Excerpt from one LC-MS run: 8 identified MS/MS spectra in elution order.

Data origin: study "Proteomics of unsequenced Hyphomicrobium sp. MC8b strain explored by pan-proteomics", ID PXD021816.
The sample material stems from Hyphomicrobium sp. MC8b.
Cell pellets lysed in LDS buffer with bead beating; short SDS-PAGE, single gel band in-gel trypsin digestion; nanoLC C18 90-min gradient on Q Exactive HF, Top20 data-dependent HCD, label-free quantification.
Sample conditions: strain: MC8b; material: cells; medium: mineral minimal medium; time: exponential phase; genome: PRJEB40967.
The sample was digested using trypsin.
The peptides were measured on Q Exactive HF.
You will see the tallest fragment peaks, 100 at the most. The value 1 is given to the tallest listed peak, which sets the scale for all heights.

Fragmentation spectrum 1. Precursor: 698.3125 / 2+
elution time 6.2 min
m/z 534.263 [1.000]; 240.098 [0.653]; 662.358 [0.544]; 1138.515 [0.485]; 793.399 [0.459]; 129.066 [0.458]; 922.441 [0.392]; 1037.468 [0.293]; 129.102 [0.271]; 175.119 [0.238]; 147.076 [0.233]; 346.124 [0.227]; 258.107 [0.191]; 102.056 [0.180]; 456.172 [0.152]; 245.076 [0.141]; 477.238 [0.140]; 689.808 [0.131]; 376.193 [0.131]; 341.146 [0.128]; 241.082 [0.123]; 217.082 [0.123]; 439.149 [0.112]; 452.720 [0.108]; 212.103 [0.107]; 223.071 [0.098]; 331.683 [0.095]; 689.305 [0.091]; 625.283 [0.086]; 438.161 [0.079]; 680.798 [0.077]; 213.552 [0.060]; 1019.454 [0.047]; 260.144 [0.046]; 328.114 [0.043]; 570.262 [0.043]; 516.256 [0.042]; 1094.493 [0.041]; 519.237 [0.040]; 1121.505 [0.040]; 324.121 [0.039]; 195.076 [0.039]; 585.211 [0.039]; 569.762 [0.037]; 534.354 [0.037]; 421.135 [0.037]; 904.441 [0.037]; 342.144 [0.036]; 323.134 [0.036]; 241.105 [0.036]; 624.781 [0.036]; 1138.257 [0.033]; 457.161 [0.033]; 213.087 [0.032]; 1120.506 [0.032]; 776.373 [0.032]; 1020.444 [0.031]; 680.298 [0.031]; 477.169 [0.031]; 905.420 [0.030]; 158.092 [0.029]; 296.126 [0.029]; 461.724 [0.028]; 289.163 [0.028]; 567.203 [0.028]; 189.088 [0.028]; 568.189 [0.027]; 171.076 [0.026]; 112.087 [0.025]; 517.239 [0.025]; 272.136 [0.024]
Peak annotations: y5 (534.263), b2-H2O (240.098), y6 (662.358), y10 (1138.515), y7 (793.399), y8 (922.441), y9 (1037.468), y1 (175.119), internal TDE (346.124), b2 (258.107), a1 (102.056), b4-H2O (456.172), internal DE (245.076), y4 (477.238), precursor-H2O(2+) M+1 (689.808), y3 (376.193), b3-H2O (341.146), b2-NH3 (241.082), internal TD (217.082), y8-H2O(2+) (452.720), y6(2+) (331.683), precursor-H2O(2+) (689.305), y11-NH3(2+) (625.283), y9-H2O (1019.454), internal MK (260.144), internal TDE-H2O (328.114), y10(2+) M+1 (570.262), y5-H2O (516.256), y9(2+) (519.237), y10-H2O M+1 (1121.505), b5-H2O (585.211), y10(2+) (569.762), y11-H2O(2+) (624.781), b4-NH3 (457.161), y10-H2O (1120.506), y7-NH3 (776.373), y8-NH3 (905.420), y1-NH3 (158.092), y8(2+) (461.724), y2 (289.163), internal TS (189.088), internal TS-H2O (171.076), imm. R-NH3 (112.087), y5-NH3 (517.239), y2-NH3 (272.136)
Best match: EQTDEMKGTSNR
Estimated confidence: very high, 99%
Theoretical neutral mass: 1394.6096 Da | Cleavages seen: 10 of 11 | Neutral mass: 1394.610 Da

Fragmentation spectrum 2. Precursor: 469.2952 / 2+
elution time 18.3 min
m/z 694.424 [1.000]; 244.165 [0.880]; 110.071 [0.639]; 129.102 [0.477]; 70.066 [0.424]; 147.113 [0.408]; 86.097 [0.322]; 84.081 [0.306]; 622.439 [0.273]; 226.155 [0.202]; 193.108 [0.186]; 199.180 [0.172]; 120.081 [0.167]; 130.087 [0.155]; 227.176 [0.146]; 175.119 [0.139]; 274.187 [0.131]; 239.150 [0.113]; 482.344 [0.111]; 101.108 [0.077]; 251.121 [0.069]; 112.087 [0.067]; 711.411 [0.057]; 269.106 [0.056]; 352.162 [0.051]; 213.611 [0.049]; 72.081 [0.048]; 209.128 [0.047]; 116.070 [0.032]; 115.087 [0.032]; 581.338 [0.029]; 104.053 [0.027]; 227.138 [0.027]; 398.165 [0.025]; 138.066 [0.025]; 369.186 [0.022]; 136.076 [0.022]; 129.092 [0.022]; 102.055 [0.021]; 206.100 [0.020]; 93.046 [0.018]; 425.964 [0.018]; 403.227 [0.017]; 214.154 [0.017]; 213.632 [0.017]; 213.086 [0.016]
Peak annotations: b6 (694.424), y2 (244.165), y1-H2O (129.102), imm. P (70.066), y1 (147.113), imm. L/I (86.097), imm. K-NH3 (84.081), y2-H2O (226.155), a2 (199.180), y1-NH3 (130.087), b2 (227.176), b4 (482.344), imm. K (101.108), imm. R-NH3 (112.087), y6 (711.411), imm. V (72.081), y2-NH3 (227.138), internal RPD (369.186), internal PD (213.086)
Best match: LIVRPDPK
Estimated confidence: high, 90%
Theoretical neutral mass: 936.5757 Da | Cleavages seen: 4 of 7 | Neutral mass: 936.576 Da

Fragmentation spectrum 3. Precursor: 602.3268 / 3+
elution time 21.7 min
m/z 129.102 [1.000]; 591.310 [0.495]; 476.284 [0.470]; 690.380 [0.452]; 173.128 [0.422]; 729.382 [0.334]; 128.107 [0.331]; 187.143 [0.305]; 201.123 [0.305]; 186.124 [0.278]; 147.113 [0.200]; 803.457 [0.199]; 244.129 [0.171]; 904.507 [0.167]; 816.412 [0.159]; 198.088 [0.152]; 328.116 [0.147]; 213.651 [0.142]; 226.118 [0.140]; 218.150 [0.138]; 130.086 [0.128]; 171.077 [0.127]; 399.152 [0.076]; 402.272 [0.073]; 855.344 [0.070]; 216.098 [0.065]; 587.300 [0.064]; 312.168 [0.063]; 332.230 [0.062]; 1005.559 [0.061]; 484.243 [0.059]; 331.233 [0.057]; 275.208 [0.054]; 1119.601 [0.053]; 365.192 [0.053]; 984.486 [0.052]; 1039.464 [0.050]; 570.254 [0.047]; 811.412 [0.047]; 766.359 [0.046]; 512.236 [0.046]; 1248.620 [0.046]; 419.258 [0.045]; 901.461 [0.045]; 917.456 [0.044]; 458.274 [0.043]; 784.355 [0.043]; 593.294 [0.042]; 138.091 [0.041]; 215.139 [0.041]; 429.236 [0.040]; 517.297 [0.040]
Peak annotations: y1-H2O (129.102), y6 (591.310), y5 (476.284), y7 (690.380), a2 (173.128), internal TI-CO (187.143), b2 (201.123), internal GK (186.124), y1 (147.113), y8 (803.457), internal DK (244.129), y9 (904.507), internal NT-H2O (198.088), y1-NH3 (130.086), internal NT (216.098), y3 (332.230), y10 (1005.559), y2 (275.208), y11 (1119.601), b9-H2O (984.486), y4 (419.258), b8 (901.461), y5-H2O (458.274), internal TI (215.139), b4 (429.236)
Best match: VTIDKENTTIVDGSGKK
Estimated confidence: very high, 99%
Theoretical neutral mass: 1803.9578 Da | Cleavages seen: 13 of 16 | Neutral mass: 1803.959 Da

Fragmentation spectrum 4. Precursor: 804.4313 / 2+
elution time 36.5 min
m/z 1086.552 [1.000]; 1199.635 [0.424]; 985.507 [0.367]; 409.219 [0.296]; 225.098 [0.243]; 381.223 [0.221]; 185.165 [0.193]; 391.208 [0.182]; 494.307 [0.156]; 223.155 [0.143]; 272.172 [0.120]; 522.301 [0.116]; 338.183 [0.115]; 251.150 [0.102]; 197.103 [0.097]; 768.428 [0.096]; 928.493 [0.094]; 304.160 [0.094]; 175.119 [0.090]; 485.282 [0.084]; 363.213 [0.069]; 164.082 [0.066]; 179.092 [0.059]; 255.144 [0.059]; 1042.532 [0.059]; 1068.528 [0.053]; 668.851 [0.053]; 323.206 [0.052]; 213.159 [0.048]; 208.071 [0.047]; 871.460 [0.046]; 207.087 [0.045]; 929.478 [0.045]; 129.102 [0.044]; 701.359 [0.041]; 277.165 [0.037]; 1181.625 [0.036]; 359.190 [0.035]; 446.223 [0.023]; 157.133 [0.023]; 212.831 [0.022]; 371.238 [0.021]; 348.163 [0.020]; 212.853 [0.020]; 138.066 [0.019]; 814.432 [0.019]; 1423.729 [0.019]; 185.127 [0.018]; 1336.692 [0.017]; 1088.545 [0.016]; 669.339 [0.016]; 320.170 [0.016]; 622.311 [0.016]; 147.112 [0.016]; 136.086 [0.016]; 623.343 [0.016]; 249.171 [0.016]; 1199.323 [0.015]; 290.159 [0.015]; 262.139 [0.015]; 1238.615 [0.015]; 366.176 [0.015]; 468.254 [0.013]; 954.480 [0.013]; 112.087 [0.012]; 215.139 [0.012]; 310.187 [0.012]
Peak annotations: y11 (1086.552), y12 (1199.635), y10 (985.507), b4 (409.219), internal SH (225.098), a4 (381.223), b4-H2O (391.208), a5 (494.307), internal HI-CO (223.155), y2 (272.172), b5 (522.301), internal LSH (338.183), internal HI (251.150), internal SH-CO (197.103), y9 (928.493), y1 (175.119), y4 (485.282), y2-NH3 (255.144), y11-H2O (1068.528), b14(2+) (668.851), y8 (871.460), internal SH-H2O (207.087), y6 (701.359), y12-H2O (1181.625), a2 (157.133), y3 (371.238), y7 (814.432), y14 (1423.729), b2 (185.127), b14 (1336.692), internal LSH-H2O (320.170), b6 (623.343), y4-NH3 (468.254), imm. R-NH3 (112.087), internal IT (215.139)
Best match: ALSHITGGGLSENVPR
Estimated confidence: very high, 99%
Theoretical neutral mass: 1606.8427 Da | Cleavages seen: 12 of 15 | Neutral mass: 1606.848 Da

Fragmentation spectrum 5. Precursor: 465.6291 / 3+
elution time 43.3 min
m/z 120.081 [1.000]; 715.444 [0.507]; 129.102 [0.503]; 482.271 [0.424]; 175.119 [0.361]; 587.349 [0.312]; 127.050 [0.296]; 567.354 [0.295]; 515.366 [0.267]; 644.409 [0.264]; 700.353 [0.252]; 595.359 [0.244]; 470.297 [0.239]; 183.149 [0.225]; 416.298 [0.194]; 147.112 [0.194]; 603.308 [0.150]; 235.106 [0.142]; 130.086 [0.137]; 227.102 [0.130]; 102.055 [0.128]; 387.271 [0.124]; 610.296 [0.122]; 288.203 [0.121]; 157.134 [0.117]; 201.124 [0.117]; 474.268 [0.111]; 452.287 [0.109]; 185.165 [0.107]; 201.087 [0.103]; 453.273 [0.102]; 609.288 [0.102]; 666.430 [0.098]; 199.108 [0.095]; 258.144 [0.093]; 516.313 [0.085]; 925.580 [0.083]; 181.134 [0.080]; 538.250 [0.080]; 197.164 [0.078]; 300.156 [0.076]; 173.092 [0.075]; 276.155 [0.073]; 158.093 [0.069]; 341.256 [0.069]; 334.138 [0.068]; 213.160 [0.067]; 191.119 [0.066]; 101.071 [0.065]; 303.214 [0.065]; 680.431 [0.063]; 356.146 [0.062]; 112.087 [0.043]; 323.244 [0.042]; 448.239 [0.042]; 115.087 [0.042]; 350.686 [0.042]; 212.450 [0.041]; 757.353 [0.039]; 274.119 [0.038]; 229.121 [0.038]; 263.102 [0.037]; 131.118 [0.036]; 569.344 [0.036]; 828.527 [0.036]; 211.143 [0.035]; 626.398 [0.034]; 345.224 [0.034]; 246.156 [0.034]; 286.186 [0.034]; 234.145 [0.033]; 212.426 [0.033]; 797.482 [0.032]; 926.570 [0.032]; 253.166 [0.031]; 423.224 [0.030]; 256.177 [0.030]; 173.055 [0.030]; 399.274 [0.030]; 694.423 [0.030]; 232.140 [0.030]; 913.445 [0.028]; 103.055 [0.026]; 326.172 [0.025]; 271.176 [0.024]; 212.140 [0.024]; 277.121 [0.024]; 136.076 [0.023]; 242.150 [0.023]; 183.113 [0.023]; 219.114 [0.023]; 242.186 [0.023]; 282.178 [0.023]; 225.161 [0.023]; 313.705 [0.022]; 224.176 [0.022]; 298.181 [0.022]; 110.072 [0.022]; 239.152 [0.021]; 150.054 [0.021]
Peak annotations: y6 (715.444), y1-H2O (129.102), b5 (567.354), y4 (515.366), y5 (644.409), b4 (470.297), y3 (416.298), y1 (147.112), y1-NH3 (130.086), imm. E (102.055), b4-H2O (452.287), b4-NH3 (453.273), y8 (925.580), internal AEV (300.156), b3 (341.256), y2 (303.214), b6 (680.431), imm. R-NH3 (112.087), b3-H2O (323.244), y7 (828.527), y5-H2O (626.398), y2-NH3 (286.186), y3-NH3 (399.274), internal VEP (326.172), b2 (242.186), internal PIA (282.178), b2-NH3 (225.161), y5-H2O(2+) (313.705), b2-H2O (224.176)
Best match: KLVEPIAEVLRK
Estimated confidence: very high, 99%
Theoretical neutral mass: 1393.8657 Da | Cleavages seen: 10 of 11 | Neutral mass: 1393.865 Da
Looks chimeric with: RVPELVPEEVAR [z=3] - y1 (175.119), y2 (246.156), b2 (256.177), y3 (345.224), y4 (474.268), b4 (482.271), b5 (595.359), y5 (603.308), b6 (694.423)

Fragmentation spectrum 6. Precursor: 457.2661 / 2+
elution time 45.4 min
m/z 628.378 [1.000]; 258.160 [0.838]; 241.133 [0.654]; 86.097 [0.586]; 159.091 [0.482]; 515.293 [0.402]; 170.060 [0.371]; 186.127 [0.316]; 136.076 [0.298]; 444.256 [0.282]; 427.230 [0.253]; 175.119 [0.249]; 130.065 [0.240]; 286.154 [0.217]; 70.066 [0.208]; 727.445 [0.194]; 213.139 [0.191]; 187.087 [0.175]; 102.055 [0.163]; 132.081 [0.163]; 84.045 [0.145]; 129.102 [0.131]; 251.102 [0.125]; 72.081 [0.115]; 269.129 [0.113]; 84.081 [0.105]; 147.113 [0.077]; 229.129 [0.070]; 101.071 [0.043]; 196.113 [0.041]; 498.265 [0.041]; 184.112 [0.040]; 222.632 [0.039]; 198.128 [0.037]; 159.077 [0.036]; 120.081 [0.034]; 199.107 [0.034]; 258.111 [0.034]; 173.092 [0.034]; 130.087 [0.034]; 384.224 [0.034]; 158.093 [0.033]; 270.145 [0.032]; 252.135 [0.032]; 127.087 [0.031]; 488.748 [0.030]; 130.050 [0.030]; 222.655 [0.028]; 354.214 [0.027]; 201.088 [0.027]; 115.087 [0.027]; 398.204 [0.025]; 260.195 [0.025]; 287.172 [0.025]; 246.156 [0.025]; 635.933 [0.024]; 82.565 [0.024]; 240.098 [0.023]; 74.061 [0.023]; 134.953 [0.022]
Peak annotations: y6 (628.378), a2 (258.160), imm. L/I (86.097), imm. W (159.091), y5 (515.293), y4 (444.256), y4-NH3 (427.230), y1 (175.119), b2 (286.154), imm. P (70.066), y7 (727.445), imm. V (72.081), y2-NH3 (229.129), y5-NH3 (498.265), y4(2+) (222.632), internal PT (199.107), internal TA (173.092), y1-NH3 (158.093), internal APT (270.145), internal APT-H2O (252.135), y2 (246.156), imm. T (74.061)
Best match: WVIAPTAR
Estimated confidence: very high, 99%
Theoretical neutral mass: 912.5181 Da | Cleavages seen: 6 of 7 | Neutral mass: 912.518 Da

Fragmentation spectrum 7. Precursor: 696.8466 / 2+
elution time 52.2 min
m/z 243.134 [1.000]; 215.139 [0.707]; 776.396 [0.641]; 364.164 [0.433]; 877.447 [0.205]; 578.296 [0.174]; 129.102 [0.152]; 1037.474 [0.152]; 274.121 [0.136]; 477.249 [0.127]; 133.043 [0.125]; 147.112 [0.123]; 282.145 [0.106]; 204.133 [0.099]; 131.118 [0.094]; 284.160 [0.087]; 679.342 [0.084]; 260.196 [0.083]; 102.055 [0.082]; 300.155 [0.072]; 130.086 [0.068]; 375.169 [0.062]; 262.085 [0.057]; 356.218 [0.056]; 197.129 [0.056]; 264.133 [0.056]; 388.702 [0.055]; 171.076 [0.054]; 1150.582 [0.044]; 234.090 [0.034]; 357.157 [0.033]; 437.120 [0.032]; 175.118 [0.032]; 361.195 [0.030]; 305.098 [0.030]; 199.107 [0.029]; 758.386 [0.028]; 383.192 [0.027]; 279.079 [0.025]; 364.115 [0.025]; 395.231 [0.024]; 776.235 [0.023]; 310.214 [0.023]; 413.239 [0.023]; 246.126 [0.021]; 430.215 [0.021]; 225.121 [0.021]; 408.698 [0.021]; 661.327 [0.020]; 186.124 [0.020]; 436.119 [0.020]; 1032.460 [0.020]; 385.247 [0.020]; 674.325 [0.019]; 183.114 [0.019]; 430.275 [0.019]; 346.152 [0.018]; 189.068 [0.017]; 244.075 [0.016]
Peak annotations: b2 (243.134), a2 (215.139), y7 (776.396), y3 (364.164), y8 (877.447), y5 (578.296), y1-H2O (129.102), y9 (1037.474), internal IC[Carbamidomethyl] (274.121), y4 (477.249), imm. C(cam) (133.043), y1 (147.112), internal TPT-H2O (282.145), y2 (204.133), y6 (679.342), imm. E (102.055), internal TPT (300.155), y1-NH3 (130.086), internal IC[Carbamidomethyl]T (375.169), internal C[Carbamidomethyl]T (262.085), b3 (356.218), y7(2+) (388.702), internal C[Carbamidomethyl]T-CO (234.090), internal IC[Carbamidomethyl]T-H2O (357.157), internal TP (199.107), y7-H2O (758.386), internal PTTL (413.239), internal IC[Carbamidomethyl]-CO (246.126), y8-H2O(2+) (430.215), b2-H2O (225.121), y6-H2O (661.327), y2-H2O (186.124), y3-H2O (346.152), internal C[Carbamidomethyl]T-H2O (244.075)
Best match: IEIC[Carbamidomethyl]TPTTLC[Carbamidomethyl]GK
Estimated confidence: very high, 99%
Theoretical neutral mass: 1391.6789 Da | Cleavages seen: 10 of 11 | Neutral mass: 1391.679 Da

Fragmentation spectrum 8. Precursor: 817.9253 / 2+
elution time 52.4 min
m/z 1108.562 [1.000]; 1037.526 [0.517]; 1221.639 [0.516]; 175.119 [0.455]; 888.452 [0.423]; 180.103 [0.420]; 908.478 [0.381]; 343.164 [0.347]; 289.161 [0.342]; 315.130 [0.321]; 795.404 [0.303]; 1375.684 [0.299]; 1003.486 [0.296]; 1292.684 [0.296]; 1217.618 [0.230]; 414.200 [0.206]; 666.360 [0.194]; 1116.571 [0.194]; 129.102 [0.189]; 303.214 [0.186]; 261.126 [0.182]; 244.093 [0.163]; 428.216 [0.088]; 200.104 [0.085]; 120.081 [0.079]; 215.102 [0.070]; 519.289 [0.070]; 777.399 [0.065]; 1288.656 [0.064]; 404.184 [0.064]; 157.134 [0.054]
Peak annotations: y9 (1108.562), y8 (1037.526), y10 (1221.639), y1 (175.119), y7 (908.478), b3 (343.164), internal DQA (315.130), y6 (795.404), y11 (1292.684), b4 (414.200), y5 (666.360), b10 (1116.571), y2 (303.214), internal DQ (244.093), internal DQAL (428.216), internal QA (200.104), imm. F (120.081), b2 (215.102), y4 (519.289), y6-H2O (777.399)
Best match: VDQALAELEFSEKR
Estimated confidence: very high, 99%
Theoretical neutral mass: 1633.8312 Da | Cleavages seen: 11 of 13 | Neutral mass: 1633.836 Da